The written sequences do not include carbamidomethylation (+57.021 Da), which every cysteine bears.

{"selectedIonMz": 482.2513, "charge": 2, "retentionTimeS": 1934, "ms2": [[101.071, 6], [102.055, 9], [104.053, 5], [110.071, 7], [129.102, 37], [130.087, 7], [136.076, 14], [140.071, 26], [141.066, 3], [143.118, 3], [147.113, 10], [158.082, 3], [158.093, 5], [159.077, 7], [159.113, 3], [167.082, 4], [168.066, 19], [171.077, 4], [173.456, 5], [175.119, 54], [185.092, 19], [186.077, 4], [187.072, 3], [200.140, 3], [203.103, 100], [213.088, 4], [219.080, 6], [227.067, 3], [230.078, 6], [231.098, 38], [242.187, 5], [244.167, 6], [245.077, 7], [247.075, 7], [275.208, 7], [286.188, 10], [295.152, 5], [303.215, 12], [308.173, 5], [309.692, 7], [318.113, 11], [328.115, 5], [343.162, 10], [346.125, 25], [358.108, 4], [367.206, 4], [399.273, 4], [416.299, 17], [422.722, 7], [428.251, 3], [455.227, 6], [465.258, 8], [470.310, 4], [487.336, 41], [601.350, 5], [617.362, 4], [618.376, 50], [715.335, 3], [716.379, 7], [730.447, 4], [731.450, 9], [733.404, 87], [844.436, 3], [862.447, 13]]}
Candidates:
1. TEDMALKR: confident, 99%
Mods: none
Calculated monoisotopic mass: 962.4855 Da
Error: +2.6 ppm
Share of listed intensity explained: 68%
Measured neutral mass: 962.488 Da
Order not shown by the fragments: none
Assigned peaks:
| m/z | ion |
|---|---|
| 102.055 | E immonium |
| 104.053 | M immonium |
| 158.093 | y1-NH3 |
| 175.119 | y1 |
| 203.103 | a2 |
| 213.088 | b2-H2O |
| 219.080 | int(DM-CO) |
| 227.067 | int(ED-H2O) |
| 231.098 | b2 |
| 242.187 | int(LK) |
| 245.077 | int(ED) |
| 247.075 | int(DM) |
| 286.188 | y2-NH3 |
| 303.215 | y2 |
| 309.692 | y5 2+ |
| 318.113 | int(DMA) |
| 328.115 | b3-H2O |
| 346.125 | b3 |
| 367.206 | y6 2+ |
| 399.273 | y3-NH3 |
| 416.299 | y3 |
| 422.722 | y7-H2O 2+ |
| 470.310 | y4-NH3 |
| 487.336 | y4 |
| 601.350 | y5-NH3 |
| 618.376 | y5 |
| 716.379 | y6-NH3 |
| 733.404 | y6 |
| 844.436 | y7-H2O |
| 862.447 | y7 |

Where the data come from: Sample origin: Fusobacterium nucleatum subsp. nucleatum ATCC 23726. Conditions of this sample: strain: ATCC 23726; material: cells; genome: NZ_CP028109.1. Digestion was done with trypsin. Acquired on Orbitrap Fusion with HCD.